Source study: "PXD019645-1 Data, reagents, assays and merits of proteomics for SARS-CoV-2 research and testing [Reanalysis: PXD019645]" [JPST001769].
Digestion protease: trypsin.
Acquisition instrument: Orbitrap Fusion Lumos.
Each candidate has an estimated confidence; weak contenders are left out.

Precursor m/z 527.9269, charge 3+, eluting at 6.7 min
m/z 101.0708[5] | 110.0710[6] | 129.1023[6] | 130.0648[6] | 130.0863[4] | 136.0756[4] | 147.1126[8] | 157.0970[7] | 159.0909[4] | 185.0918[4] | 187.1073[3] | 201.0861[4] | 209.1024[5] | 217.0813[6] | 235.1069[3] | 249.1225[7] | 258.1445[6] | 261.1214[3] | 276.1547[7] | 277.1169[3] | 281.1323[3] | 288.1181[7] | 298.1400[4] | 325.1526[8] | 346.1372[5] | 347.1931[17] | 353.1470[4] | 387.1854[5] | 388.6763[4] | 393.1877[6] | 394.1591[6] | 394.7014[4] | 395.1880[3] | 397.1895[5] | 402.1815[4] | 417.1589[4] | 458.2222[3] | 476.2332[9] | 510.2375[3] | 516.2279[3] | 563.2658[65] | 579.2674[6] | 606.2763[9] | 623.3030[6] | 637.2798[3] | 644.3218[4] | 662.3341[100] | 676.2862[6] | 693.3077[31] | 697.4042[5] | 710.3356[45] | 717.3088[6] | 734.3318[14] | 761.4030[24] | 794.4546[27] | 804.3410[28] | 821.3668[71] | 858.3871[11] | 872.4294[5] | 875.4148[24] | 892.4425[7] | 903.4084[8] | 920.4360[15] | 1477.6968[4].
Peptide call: SPAHWNQVVSEAEK (99%)
Formula: C69H104N20O23
Theoretical neutral mass: 1580.7583 Da
Mass error: +0.3 ppm
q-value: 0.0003
Neutral mass: 1580.759 Da
Order taken from the database: S1-P2, A3-H4
Labelled peaks: 101.0708: imm. Q, 110.0710: imm. H, 129.1023: y1-H2O, 130.0863: y1-NH3, 147.1126: y1, 157.0970: a2, 159.0909: imm. W, 185.0918: b2, 187.1073: int. VS, 201.0861: int. EA, 209.1024: int. AH, 217.0813: int. SE, 258.1445: y2-H2O, 276.1547: y2, 281.1323: b5-H2O++, 288.1181: int. SEA, 347.1931: y3, 387.1854: int. VSEA, 393.1877: b4, 402.1815: b7-H2O++, 417.1589: int. SEAE, 458.2222: y4-H2O, 476.2332: y4, 563.2658: y5, 579.2674: b5, 606.2763: int. PAHWN, 644.3218: y6-H2O, 662.3341: y6, 676.2862: b6-NH3, 693.3077: b6, 734.3318: int. PAHWNQ, 761.4030: y7, 804.3410: b7-NH3, 821.3668: b7, 872.4294: y8-NH3, 892.4425: a8, 903.4084: b8-NH3, 920.4360: b8, 1477.6968: y13-NH3